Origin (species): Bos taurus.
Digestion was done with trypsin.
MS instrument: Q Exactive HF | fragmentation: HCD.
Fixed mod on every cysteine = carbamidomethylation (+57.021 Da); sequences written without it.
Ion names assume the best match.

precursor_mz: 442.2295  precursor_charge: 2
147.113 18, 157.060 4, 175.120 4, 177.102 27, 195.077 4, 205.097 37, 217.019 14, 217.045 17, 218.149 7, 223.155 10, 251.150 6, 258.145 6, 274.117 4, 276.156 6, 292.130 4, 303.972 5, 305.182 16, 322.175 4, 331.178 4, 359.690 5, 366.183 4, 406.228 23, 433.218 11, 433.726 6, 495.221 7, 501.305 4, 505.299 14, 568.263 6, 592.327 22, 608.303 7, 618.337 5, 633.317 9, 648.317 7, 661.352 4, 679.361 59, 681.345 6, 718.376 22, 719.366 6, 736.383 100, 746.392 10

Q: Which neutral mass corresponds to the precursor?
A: M = (m/z − 1.00728) × 2 = 882.444 Da.

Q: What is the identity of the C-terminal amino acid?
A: Lysine [K].

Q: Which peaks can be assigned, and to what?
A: y1 147.113, y2 276.156, y5 633.317, y6 746.392, b2 251.150, b4 495.221, b5 608.303, y2-H2O 258.145, a2 223.155

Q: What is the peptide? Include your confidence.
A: HLDELEK
Posterior probability: 99%
Not ruled out: none in contention

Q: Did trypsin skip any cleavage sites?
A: Zero missed sites.

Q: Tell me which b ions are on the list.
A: b2, b4 and b5.